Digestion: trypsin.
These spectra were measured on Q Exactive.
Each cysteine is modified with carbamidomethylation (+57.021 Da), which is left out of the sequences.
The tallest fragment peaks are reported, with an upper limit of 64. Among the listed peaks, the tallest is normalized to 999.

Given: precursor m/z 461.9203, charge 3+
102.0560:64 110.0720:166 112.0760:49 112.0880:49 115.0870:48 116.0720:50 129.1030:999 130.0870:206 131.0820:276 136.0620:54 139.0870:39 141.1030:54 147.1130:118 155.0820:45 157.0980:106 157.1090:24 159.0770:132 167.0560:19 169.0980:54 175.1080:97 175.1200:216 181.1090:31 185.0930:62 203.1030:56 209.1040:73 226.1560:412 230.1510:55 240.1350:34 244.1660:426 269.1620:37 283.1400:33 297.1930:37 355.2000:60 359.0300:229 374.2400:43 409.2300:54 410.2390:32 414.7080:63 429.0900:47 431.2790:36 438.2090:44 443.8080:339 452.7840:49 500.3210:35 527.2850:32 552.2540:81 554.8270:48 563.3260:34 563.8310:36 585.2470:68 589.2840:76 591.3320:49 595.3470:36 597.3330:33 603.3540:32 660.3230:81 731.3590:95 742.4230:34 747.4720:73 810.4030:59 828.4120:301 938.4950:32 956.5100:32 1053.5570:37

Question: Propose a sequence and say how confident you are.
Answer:
#1 TTKPKPAASEEPK, 99%

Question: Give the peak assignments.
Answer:
m/z 147.11: y1
m/z 244.17: y2
m/z 589.28: y5
m/z 660.32: y6
m/z 731.36: y7
m/z 828.41: y8
m/z 414.71: y8²⁺
m/z 956.51: y9
m/z 1053.56: y10
m/z 527.29: y10²⁺
m/z 591.33: y11²⁺
m/z 203.10: b2
m/z 129.10: y1-H2O
m/z 130.09: y1-NH3
m/z 226.16: y2-H2O
m/z 355.20: y3-H2O
m/z 810.40: y8-H2O
m/z 938.50: y9-H2O
m/z 185.09: b2-H2O
m/z 157.10: b3-H2O²⁺
m/z 410.24: b4-H2O
m/z 175.11: a2
m/z 240.14: int(PAA)
m/z 297.19: int(KPA)
m/z 102.06: imm(E)

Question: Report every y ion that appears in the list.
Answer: y1, y2, y5, y6, y7, y8, y9, y10 and y11.

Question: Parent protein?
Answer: Uncharacterized protein (NCU04036, Q7RZH9), residues 30 to 42.

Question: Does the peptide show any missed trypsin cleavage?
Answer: There are none.

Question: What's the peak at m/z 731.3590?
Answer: At m/z 731.3590 the ion is y7, which denotes the last 7 residues (AASEEPK), charge 1+.